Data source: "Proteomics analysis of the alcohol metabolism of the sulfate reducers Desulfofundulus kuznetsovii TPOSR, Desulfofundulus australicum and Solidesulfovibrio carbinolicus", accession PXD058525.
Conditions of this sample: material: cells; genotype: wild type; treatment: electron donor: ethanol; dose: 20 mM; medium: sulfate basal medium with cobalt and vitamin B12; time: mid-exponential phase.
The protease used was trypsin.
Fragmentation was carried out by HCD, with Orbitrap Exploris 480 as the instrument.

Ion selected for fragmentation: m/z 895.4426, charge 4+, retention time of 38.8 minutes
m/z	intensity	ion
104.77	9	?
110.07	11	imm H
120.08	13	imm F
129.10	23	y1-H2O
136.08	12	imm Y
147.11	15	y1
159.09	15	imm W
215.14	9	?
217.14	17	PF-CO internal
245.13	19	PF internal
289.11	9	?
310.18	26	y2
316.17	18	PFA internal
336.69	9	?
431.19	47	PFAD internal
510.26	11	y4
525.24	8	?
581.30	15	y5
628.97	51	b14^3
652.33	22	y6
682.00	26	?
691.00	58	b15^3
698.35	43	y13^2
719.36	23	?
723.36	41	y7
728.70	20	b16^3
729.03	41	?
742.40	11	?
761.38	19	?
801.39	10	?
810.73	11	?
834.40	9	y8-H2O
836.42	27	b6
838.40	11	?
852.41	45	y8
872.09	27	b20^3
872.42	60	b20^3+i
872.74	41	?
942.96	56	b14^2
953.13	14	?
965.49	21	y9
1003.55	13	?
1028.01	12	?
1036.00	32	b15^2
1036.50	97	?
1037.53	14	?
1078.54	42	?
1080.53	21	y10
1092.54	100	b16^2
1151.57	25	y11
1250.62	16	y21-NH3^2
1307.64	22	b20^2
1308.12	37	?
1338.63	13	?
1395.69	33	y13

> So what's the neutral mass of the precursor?
3577.741 Da, which is the difference m/z − 1.00728 multiplied by 4.

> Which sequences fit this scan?
1) LWNREHPEIWDRHDWIPFADIEAAAAEYK - high, 99%

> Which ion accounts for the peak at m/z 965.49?
The ion at m/z 965.49 is y9, corresponding to the last 9 residues (IEAAAAEYK), charge 1+.

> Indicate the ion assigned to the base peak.
The annotation at m/z 1092.54 is b16^2, which stands for the first 16 residues (LWNREHPEIWDRHDWI), charge 2+.